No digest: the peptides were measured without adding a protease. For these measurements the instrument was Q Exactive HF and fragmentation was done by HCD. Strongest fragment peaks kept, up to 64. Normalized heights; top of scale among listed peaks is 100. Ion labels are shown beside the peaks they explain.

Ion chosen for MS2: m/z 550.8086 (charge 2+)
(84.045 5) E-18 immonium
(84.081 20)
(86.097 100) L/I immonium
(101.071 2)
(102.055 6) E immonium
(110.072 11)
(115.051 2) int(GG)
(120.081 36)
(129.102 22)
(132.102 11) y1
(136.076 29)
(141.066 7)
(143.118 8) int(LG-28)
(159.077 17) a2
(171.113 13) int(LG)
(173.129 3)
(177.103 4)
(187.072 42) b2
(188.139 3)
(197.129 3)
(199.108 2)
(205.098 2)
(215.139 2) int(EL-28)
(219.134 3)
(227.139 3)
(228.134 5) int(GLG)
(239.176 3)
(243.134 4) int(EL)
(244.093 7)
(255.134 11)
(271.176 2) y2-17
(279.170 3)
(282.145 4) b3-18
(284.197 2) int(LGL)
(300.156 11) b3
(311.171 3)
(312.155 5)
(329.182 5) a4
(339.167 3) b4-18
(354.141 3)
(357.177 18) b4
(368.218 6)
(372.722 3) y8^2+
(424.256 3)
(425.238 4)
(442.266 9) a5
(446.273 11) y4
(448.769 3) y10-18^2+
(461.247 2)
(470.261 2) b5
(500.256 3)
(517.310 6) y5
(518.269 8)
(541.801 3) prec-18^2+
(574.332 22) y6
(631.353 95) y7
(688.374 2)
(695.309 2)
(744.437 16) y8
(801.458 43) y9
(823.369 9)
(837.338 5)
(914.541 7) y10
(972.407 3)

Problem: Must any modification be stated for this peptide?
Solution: No modification to report.

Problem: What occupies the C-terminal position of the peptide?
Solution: Leucine or isoleucine, symbol L/I.

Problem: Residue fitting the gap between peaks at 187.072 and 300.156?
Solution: The spacing comes out at 113.084. That corresponds to leucine or isoleucine (L/I), residue mass 113.084.

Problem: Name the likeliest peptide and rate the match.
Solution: GELGLGGAGTRL
Probability correct: 0.99
Not ruled out: none

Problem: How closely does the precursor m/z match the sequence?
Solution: theoretical_mz=550.8066; error=+3.7 ppm.

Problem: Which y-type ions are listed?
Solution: y1, y4, y5, y6, y7, y8, y9 and y10.